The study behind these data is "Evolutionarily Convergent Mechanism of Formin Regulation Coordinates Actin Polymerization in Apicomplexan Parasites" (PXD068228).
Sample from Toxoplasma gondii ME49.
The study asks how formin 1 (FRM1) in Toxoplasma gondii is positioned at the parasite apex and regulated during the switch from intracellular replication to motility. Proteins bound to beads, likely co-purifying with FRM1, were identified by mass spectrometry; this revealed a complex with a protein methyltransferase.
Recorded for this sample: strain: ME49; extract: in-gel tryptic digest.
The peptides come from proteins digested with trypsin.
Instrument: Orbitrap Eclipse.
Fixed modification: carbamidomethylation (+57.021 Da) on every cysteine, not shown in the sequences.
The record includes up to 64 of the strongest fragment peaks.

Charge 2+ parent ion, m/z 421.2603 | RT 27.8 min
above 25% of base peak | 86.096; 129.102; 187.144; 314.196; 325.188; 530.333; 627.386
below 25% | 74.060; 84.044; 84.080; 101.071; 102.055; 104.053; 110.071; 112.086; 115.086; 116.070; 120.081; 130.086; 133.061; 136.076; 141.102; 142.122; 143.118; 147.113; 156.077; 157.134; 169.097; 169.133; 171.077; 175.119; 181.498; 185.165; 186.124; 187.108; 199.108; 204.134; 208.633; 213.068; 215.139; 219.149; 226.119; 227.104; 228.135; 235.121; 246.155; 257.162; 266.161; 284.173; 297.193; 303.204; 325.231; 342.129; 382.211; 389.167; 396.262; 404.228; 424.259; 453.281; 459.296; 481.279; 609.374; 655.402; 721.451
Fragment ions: 147.113 = y1, 204.134 = y2, 303.204 = y3, 459.296 = y5, 530.333 = y6, 627.386 = y7, 314.196 = y7(2+), 215.139 = b2, 129.102 = y1-18, 130.086 = y1-17, 186.124 = y2-18, 187.108 = y2-17, 74.060 = a1, 187.144 = a2, 141.102 = int(PA-28), 169.097 = int(PA), 226.119 = int(PAG), 228.135 = int(AGV), 325.188 = int(PAGV), 424.259 = int(PAGVV), 481.279 = int(PAGVVG), 84.080 = immonium K-17, 86.096 = immonium L/I
Suggested sequence: TLPAGVVGK (99%)
Calculated mass: 840.5069 Da
Error: -1.0 ppm
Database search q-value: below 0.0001
Protein: RFTS domain-containing protein (TGME49_228120, S8GFS8)
Organism: Toxoplasma gondii
Neutral mass: 840.506 Da
Residues whose order the peaks leave open: T1-L2, G5-V6